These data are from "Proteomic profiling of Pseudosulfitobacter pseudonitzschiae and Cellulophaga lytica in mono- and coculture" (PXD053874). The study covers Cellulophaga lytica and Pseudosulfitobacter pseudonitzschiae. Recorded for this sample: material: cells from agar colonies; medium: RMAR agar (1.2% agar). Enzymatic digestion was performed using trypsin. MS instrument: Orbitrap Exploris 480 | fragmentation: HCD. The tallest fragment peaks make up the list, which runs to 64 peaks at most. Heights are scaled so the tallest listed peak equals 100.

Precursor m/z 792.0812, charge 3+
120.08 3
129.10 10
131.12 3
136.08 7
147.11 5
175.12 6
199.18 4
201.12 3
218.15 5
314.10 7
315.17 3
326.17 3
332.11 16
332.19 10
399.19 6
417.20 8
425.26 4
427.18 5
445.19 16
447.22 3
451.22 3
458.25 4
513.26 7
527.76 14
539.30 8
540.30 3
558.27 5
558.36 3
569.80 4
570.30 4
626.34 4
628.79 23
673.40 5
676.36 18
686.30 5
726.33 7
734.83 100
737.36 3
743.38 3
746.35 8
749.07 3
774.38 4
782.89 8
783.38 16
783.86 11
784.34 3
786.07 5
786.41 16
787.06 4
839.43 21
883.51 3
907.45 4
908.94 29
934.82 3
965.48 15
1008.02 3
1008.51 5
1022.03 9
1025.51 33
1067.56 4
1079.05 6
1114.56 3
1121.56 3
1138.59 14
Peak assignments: b15++ (908.94), b6 (786.41), b16++ (965.48), y3 (332.19), y1-H2O (129.10), b17++ (1022.03), b3 (417.20), b12++ (746.35), b18++ (1079.05), y1 (147.11), y2 (218.15), prec-H2O+++ (786.07), int(PID) (326.17), y2-NH3 (201.12), b7++ (451.22), b19++ (1114.56), y3-NH3 (315.17), y19+++ (749.07), y5 (558.36), imm. F (120.08), b12-H2O++ (737.36)
Match: ERMNVRDNEVFTPIDLINAK
Estimated probability: 0.90
Theoretical neutral mass: 2373.2111 Da | Precursor error: +4.5 ppm | Backbone bonds with an ion: 10 of 19 | Organism: Cellulophaga lytica | Precursor neutral mass: 2373.222 Da | Stretches of unproven order: R2-M3, N4-R6, N8-T12, P13-D15